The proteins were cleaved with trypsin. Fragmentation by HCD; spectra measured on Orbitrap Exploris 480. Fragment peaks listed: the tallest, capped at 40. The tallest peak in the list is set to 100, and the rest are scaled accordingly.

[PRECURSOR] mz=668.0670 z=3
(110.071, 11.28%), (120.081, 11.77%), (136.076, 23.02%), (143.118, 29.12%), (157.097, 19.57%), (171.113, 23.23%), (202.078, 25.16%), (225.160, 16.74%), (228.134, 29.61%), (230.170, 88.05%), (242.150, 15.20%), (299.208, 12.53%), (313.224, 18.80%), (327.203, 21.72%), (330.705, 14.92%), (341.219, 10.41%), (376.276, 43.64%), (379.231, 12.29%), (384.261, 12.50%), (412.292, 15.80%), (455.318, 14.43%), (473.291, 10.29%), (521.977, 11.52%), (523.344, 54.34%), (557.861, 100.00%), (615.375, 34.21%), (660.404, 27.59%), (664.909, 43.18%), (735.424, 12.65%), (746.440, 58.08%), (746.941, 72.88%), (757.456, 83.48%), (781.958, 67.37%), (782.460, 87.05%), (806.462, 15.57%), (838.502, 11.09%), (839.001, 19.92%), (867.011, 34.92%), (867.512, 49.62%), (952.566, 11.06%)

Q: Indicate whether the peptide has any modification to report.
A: Yes. On the peptide: a TMT 6/10/11-plex tag on K10 and a TMT 6/10/11-plex tag on K14.

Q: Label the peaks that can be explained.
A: 376.28: y1 +K(tmt); 523.34: y2 +F; 660.40: y3 +H; 330.71: y3++; 757.46: y4 +P; 379.23: y4++; 557.86: y5++ +K(tmt); 615.38: y6++ +D; 664.91: y7++ +V; 746.44: y8++ +Y; 781.96: y9++ +A; 838.50: y10++ +L; 867.01: y11++ +G; 157.10: b2 +VG; 327.20: b4 +LG; 299.21: a4; 143.12: GL-CO internal; 171.11: GL internal; 228.13: GLG internal; 242.15: GLA internal; 341.22: GLGL internal; 455.32: K(tmt)P internal; 473.29: DK(tmt) internal; 735.42: YVDK(tmt) internal; 110.07: imm. H; 120.08: imm. F; 136.08: imm. Y; 230.17: cleaved tag; 746.94: y8++ isotope; 782.46: y9++ isotope; 839.00: y10++ isotope; 867.51: y11++ isotope

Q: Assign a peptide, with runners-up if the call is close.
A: VGLGLAYVDK(tmt)PHFK(tmt) 99%

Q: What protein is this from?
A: Aminomethyltransferase (gcvT, A0A411DM20, Chryseobacterium indologenes), residues 321 to 334; it is shared, with other genes numbering 1.

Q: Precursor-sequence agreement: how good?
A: Computed m/z 668.0678, giving -1.3 ppm error.

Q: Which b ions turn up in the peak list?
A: b2 and b4.

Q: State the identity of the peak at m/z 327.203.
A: m/z 327.203 represents b4, namely the first 4 residues (VGLG), charge 1+.